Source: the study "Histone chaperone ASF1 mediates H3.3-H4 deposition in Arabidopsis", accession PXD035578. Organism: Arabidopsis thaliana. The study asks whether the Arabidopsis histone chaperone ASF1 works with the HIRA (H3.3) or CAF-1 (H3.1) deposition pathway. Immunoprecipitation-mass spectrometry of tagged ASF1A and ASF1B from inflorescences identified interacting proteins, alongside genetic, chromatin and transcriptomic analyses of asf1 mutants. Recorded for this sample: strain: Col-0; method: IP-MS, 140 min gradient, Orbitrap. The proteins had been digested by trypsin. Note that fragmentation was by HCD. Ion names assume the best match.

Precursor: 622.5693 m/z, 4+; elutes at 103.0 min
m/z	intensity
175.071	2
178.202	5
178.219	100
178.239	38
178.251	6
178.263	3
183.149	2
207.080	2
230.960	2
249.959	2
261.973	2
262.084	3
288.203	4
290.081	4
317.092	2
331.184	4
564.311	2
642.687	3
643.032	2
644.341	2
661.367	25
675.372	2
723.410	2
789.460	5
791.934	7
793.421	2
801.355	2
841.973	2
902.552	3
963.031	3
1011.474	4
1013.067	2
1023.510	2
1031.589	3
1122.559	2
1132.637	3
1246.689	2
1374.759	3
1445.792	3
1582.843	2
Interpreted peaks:
b2: 175.071
y2: 288.203
b3-H2O: 317.092
y5++: 331.184
y4: 564.311
y5-NH3: 644.341
y5: 661.367
y18+++: 675.372
y12++: 723.410
y6: 789.460
y13++: 791.934
y7: 902.552
y17++: 963.031
y8: 1031.589
y9: 1132.637
y11: 1374.759
y12: 1445.792
y13: 1582.843
Proposed peptides:
#1 SSC(cam)EVGSVVHAEITEIKPFELR [99%]
Mods: carbamidomethylation on C3
Monoisotopic mass: 2486.2475 Da
Mass error: +0.2 ppm
Explained intensity: 29%
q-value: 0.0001